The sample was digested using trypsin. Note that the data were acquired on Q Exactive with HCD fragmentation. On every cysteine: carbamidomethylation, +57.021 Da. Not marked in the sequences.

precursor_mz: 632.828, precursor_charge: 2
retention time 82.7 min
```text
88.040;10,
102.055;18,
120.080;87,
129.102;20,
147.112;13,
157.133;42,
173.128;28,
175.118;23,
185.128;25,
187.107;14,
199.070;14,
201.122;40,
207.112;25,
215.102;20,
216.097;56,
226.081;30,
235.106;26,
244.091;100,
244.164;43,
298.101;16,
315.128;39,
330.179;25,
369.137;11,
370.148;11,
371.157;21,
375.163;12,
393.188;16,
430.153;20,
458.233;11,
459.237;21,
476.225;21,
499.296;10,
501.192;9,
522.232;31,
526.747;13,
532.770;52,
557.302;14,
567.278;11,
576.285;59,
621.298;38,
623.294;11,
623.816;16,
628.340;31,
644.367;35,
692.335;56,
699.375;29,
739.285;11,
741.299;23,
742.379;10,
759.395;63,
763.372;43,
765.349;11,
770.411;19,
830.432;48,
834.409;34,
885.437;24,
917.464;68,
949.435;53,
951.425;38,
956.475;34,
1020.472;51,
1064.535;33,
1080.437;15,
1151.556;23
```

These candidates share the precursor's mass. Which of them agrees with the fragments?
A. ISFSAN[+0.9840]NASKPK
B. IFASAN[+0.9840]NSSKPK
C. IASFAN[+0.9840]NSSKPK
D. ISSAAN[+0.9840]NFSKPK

A, that is, ISFSAN[+0.9840]NASKPK. b and y ions matched to peaks: 12 for A, 4 for B, 5 for C and 7 for D.

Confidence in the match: 0.95
What each peak is: 120.08: immonium F, 129.10: y1-18, 147.11: y1, 173.13: a2, 201.12: b2, 244.16: y2, 330.18: b3-18, 459.24: y9^2+, 532.77: y10^2+, 567.28: y11-18^2+, 576.29: y11^2+, 623.82: prec-18^2+, 644.37: y6, 759.40: y7, 830.43: y8, 917.46: y9, 1064.54: y10, 1151.56: y11